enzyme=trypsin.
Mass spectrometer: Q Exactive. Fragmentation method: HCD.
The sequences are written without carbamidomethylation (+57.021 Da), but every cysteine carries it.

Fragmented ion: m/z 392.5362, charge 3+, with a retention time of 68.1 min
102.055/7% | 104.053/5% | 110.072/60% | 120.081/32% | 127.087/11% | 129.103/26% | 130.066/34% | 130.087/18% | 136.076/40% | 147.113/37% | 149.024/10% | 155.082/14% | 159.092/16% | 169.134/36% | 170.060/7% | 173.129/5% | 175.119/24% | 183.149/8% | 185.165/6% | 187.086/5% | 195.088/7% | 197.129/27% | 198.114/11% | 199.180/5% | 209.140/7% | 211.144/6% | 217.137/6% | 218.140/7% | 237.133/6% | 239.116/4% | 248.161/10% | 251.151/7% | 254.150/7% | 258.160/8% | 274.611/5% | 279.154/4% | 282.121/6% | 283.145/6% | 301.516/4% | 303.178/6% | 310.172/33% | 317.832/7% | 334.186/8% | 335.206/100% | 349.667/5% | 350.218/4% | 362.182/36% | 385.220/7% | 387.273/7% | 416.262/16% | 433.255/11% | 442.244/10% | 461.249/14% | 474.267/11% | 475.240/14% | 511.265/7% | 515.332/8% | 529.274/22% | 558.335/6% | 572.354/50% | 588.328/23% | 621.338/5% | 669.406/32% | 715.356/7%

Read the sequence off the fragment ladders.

A neutral mass of 1174.587 Da follows from the precursor at m/z 392.5362 with charge 3+.

y ladder from the C-terminus, baseline water + proton = 19.018:
y1 147.113: +128.095 = K
y2 248.161: +101.048 = T
y3 385.220: +137.059 = H
y4 442.244: +57.024 = G
y5 529.274: +87.030 = S
y6 715.356: +186.082 = W
From the end of the y ladder to the whole peptide (MH+): 460.24 = an open gap

From the N-terminus, the b series, with one proton (1.007) as its origin:
b ion 362.182: +361.175 = an open gap
b ion 461.249: +99.067 = V

The steps fix [361.175 Da]VWSGHTK, where a mass stands for residues that they leave open.

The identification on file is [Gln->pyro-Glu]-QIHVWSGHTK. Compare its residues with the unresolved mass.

Gap 361.175 -> [Gln->pyro-Glu]-QIH (361.175)
Peptide mass: 1174.588 Da (calculated).

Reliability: confident
Interpreted peaks: 110.072 imm. H; 129.103 y_1-H2O+; 130.087 y_1-NH3+; 147.113 y_1+; 159.092 imm. W; 197.129 a_2+; 248.161 y_2+; 282.121 int SGH; 317.832 y_8+++; 334.186 a_3+; 349.667 y_6-NH3++; 350.218 int IHV; 362.182 b_3+; 385.220 y_3+; 433.255 a_4+; 442.244 y_4+; 461.249 b_4+; 511.265 y_5-H2O+; 529.274 y_5+; 715.356 y_6+